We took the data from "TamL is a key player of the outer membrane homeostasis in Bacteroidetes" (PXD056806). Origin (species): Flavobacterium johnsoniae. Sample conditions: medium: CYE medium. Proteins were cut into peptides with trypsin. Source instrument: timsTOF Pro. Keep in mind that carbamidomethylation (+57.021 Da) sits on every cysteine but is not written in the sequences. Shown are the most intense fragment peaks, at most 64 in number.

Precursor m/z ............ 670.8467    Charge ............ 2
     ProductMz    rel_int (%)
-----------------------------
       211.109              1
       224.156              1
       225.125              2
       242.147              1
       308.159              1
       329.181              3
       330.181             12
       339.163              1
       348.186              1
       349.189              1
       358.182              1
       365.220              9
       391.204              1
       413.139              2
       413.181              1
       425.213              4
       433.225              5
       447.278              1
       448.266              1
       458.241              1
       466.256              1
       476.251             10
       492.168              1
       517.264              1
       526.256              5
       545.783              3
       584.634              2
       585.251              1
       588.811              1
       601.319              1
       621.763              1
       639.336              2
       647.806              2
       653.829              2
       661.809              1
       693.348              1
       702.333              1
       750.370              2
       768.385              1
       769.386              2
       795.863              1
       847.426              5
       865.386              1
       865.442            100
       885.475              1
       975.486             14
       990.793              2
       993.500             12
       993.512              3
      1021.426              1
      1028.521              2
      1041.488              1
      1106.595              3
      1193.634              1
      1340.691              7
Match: FSLQPELTYSR (0.80); FSLQPEITYSR (0.20)
Explained peaks for the leading candidate: {"425.213": "y3+", "526.256": "y4+", "639.336": "y5+", "768.385": "y6+", "865.442": "y7+", "433.225": "y7++", "993.500": "y8+", "1106.595": "y9+", "1193.634": "y10+", "348.186": "b3+", "476.251": "b4+", "702.333": "b6+", "750.370": "y6-H2O+", "847.426": "y7-H2O+", "975.486": "y8-H2O+", "330.181": "b3-H2O+", "458.241": "b4-H2O+", "1340.691": "prec+", "329.181": "internal-SLQ"}